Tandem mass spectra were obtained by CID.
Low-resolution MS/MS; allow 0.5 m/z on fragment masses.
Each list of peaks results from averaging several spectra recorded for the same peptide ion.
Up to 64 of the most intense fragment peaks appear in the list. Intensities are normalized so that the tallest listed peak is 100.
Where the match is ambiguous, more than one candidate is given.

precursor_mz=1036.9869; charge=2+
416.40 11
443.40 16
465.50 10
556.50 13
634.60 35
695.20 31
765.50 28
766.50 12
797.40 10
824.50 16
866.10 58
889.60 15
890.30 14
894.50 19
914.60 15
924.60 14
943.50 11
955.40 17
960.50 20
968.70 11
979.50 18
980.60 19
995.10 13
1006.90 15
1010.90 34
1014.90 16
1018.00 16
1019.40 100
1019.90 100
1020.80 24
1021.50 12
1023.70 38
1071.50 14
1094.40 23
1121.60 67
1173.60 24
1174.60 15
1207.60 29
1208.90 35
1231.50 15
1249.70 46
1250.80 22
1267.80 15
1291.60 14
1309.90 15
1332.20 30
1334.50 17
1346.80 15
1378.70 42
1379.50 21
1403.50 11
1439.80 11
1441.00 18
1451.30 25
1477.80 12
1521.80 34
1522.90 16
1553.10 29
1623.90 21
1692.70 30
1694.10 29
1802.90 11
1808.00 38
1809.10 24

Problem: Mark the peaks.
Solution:
- 634.60: y6+
- 695.20: b7+
- 765.50: y7+
- 766.50: y7+ isotope
- 824.50: b8+
- 968.70: y19++
- 979.50: y9+
- 1023.70: b10+
- 1094.40: b11+
- 1121.60: y11+
- 1207.60: b12+
- 1249.70: y12+
- 1250.80: y12+ isotope
- 1291.60: b13-NH3+
- 1378.70: y13+
- 1379.50: y13+ isotope
- 1439.80: b14+
- 1623.90: b16+
- 1692.70: y17+ or b17-H2O+
- 1808.00: y18+
- 1809.10: y18+ isotope

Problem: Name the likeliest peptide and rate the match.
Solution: HQDGDAAEQAALTMIASSTR
Reliability: almost certain
Next best: none